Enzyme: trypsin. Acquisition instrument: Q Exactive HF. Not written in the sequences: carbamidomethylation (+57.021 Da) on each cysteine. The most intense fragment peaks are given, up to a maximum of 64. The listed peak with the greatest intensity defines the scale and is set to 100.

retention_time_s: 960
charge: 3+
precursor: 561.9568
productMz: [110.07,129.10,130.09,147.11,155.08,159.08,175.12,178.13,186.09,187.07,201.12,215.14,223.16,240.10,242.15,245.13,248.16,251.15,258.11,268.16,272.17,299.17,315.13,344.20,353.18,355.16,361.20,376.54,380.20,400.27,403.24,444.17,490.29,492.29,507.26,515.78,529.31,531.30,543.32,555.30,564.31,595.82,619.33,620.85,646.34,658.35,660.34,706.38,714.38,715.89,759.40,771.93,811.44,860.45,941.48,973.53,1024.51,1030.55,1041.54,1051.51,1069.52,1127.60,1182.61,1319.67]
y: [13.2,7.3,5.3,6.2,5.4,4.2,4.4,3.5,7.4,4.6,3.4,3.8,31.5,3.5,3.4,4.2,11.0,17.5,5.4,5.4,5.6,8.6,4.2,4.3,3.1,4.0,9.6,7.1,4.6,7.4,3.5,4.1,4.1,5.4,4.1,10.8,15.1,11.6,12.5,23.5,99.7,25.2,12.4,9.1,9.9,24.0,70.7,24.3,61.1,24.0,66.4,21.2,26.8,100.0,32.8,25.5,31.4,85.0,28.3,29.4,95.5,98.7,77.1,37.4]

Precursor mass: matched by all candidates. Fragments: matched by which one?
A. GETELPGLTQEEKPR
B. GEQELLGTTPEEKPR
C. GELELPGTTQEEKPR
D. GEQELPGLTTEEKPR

GEQELPGLTTEEKPR, labeled D. Matches among the b and y ions: 6 for A, 11 for B, 6 for C and 17 for D.

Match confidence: 99%
Fragment assignments:
155.08 internal PG
159.08 a2
175.12 y1
187.07 b2
215.14 internal LT
240.10 internal EQ-H2O
258.11 internal EQ
268.16 internal LPG
272.17 y2
315.13 b3
380.20 y6^2+
400.27 y3
444.17 b4
515.78 y9^2+
529.31 y4
555.30 y10-H2O^2+
564.31 y10^2+
620.85 y11^2+
658.35 y5
759.40 y6
860.45 y7
973.53 y8
1030.55 y9
1127.60 y10